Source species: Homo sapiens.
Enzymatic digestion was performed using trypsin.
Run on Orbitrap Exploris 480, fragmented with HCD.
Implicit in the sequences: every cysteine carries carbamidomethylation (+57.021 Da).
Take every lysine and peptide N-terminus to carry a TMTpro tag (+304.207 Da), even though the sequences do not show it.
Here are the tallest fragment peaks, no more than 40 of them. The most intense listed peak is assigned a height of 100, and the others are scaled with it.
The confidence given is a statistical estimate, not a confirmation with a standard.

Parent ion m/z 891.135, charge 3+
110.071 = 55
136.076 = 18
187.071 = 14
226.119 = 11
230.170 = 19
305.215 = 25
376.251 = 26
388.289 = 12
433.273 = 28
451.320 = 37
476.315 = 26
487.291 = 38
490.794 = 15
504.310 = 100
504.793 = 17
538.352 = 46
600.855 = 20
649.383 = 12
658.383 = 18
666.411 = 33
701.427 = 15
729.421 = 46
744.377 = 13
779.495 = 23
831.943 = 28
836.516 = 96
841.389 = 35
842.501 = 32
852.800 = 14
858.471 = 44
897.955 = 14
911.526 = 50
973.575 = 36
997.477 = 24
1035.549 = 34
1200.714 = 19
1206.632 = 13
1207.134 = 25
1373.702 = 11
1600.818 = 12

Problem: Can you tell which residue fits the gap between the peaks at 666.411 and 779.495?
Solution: Gap of 113.084 observed, consistent with residue mass 113.084 for leucine or isoleucine (L/I).

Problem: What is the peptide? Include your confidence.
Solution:
1. AGAPGALS[Phospho]PSYDGGLHGLQSK, high

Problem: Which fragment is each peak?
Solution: 504.310 [b3]; 836.516 [y5]; 110.071 [imm(H)]; 911.526 [b8-98]; 729.421 [b6]; 538.352 [y2]; 858.471 [precursor-98^3]; 487.291 [y6^2]; 451.320 [y1]; 973.575 [y6]; 1035.549 [y18-98^2]; 666.411 [y3]; 842.501 [b7]; 433.273 [b2]; 831.943 [y13^2]; 476.315 [a3]; 376.251 [b1]; 305.215 [whole tag]; 779.495 [y4]; 600.855 [y9^2]; 658.383 [b5]; 136.076 [imm(Y)]; 701.427 [a6]; 897.955 [b17-98^2]; 1600.818 [b15-98]; 649.383 [y3-17]; 1373.702 [b12-98]; 226.119 [int. GAP]